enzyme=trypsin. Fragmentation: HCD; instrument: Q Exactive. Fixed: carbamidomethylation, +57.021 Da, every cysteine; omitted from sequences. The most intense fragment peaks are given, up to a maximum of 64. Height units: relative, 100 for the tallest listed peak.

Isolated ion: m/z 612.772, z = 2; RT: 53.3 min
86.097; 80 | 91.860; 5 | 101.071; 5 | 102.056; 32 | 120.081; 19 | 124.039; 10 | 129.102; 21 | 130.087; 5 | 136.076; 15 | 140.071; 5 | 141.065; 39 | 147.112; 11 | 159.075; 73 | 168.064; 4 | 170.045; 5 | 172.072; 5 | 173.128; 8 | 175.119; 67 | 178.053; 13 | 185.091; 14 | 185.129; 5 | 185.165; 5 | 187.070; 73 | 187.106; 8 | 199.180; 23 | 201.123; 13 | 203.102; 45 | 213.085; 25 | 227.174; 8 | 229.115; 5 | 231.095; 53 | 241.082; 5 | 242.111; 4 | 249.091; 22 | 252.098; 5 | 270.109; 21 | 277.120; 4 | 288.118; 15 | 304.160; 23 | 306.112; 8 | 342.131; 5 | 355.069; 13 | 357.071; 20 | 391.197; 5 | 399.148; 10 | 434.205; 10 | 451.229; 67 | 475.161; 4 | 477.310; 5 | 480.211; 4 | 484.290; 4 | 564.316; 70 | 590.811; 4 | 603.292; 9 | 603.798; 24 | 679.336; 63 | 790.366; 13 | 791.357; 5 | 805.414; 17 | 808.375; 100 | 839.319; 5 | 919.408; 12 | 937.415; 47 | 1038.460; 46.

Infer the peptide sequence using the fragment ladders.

Neutral precursor mass: 1223.529 Da, from m/z 612.772 at charge 2+.

y series, C-terminal end first, starting from the mass of water plus a proton (19.018):
y1 175.119: +156.101 = R
y2 304.160: +129.041 = E
y3 451.229: +147.069 = F
y4 564.316: +113.087 = L/I
y5 679.336: +115.020 = D
y6 808.375: +129.039 = E
y7 937.415: +129.040 = E
y8 1038.460: +101.045 = T
From the last y ion to the intact peptide (MH+): 186.08 = possibly W, or A + D, or E + G

The b series is read from the N-terminus and starts from a proton (1.007):
b ion 187.070: +186.063 = possibly W, or A + D, or E + G
b ion 288.118: +101.048 = T

These steps get as far as [gap 186.063]TEEDLFER, leaving the gaps open. L = Leu or Ile.

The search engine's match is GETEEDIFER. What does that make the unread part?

- GE: calculated 186.064, observed 186.063
The peptide's calculated mass is 1223.531 Da.

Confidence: 0.99
Assigned peaks: 86.097 = imm L/I; 102.056 = imm E; 120.081 = imm F; 159.075 = a2; 175.119 = y1; 187.070 = b2; 201.123 = int DI-CO; 203.102 = int ET-CO; 213.085 = int ET-H2O; 229.115 = int DI; 231.095 = int ET; 270.109 = b3-H2O; 288.118 = b3; 304.160 = y2; 399.148 = b4-H2O; 434.205 = y3-NH3; 451.229 = y3; 564.316 = y4; 679.336 = y5; 790.366 = y6-H2O; 791.357 = y6-NH3; 808.375 = y6; 919.408 = y7-H2O; 937.415 = y7; 1038.460 = y8